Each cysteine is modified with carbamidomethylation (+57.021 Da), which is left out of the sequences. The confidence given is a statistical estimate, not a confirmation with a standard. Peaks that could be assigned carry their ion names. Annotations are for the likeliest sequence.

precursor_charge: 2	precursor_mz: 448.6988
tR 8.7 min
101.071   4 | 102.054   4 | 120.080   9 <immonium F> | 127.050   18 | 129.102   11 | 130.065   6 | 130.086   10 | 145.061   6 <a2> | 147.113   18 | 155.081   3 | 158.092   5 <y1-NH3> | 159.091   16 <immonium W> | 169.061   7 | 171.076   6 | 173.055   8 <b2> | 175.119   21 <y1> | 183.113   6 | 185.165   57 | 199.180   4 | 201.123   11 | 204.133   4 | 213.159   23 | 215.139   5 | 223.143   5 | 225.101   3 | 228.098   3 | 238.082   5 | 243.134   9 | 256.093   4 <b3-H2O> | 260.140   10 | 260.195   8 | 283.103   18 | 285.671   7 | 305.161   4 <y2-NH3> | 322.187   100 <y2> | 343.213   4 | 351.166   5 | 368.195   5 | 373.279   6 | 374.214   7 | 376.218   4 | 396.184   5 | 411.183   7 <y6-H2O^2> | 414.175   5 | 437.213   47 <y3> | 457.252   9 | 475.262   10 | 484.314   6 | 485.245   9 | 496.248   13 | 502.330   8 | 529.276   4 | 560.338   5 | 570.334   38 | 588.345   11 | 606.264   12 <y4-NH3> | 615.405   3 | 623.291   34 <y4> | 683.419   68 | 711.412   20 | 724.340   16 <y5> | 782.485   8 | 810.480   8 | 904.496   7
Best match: GDTWDFR (confident, 98%)
Modifications: none; Elemental formula: C40H53N11O13; Error: +0.7 ppm; Share of listed intensity explained: 35%; Backbone bonds with an ion: 5 of 6; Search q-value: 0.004

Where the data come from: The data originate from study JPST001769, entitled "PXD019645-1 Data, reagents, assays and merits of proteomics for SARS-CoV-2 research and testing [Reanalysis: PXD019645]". Cell line proteomes, likely fractionated for deep coverage and in part stable isotope labelled; LC-MS/MS on Orbitrap Fusion Lumos; reprocessed with MaxQuant. The proteins underwent trypsin digestion. Measurements were performed with Orbitrap Fusion Lumos as the instrument.